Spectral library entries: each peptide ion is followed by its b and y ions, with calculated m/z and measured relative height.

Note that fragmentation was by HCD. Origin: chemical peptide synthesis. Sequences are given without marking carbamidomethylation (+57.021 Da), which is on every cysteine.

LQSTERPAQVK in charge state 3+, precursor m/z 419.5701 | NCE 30
(147.1128, 180) "y1"|(242.1499, 105) "b2"|(246.1812, 90) "y2"|(349.7190, 34) "y6++"|(464.7642, 73) "y8++"|(508.2802, 999) "y9++"
(542.3297, 49) "y5"|(555.7988, 20) "b10++"|(572.3094, 380) "y10++"|(698.4308, 16) "y6"|(827.4734, 15) "y7"|(928.5211, 31) "y8"
(1015.5531, 19) "y9"

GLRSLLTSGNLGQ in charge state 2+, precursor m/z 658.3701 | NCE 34
(147.0764, 748) "y1"|(171.1128, 47) "b2"|(204.0979, 744) "y2"|(317.1819, 150) "y3"|(327.2139, 106) "b3"|(371.2345, 24) "b7++"
(414.2459, 46) "b4"|(414.7505, 19) "b8++"|(431.2249, 20) "y4"|(443.2613, 24) "b9++"|(488.2463, 23) "y5"|(500.2827, 54) "b10++"
(527.3300, 158) "b5"|(556.8248, 155) "b11++"|(575.2784, 18) "y6"|(585.3355, 35) "b12++"|(640.4141, 453) "b6"|(676.3260, 32) "y7"
(741.4617, 263) "b7"|(828.4938, 144) "b8"|(885.5153, 258) "b9"|(999.5582, 999) "b10"|(1112.6422, 356) "b11"|(1169.6637, 422) "b12"

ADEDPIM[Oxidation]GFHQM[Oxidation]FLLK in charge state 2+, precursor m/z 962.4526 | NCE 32
(147.1128, 605) "y1"|(187.0713, 588) "b2"|(260.1969, 756) "y2"|(316.1139, 244) "b3"|(373.2809, 266) "y3"|(431.1409, 576) "b4"
(520.3494, 197) "y4"|(528.1936, 391) "b5"|(568.7997, 27) "y9++"|(641.2777, 327) "b6"|(642.3174, 250) "y10++"|(667.3848, 223) "y5"
(698.8594, 76) "y11++"|(702.7816, 30) "b12++"|(747.3858, 999) "y12++"|(776.3158, 67) "b13++"|(788.3131, 157) "b7"|(795.4433, 249) "y6"
(804.8993, 91) "y13++"|(845.3345, 32) "b8"|(932.5023, 347) "y7"|(992.4030, 75) "b9"|(1079.5707, 91) "y8"|(1129.4619, 61) "b10"
(1136.5922, 452) "y9"|(1257.5205, 50) "b11"|(1283.6276, 245) "y10"|(1396.7115, 45) "y11"|(1493.7643, 67) "y12"|(1551.6243, 57) "b13"
(1664.7084, 38) "b14"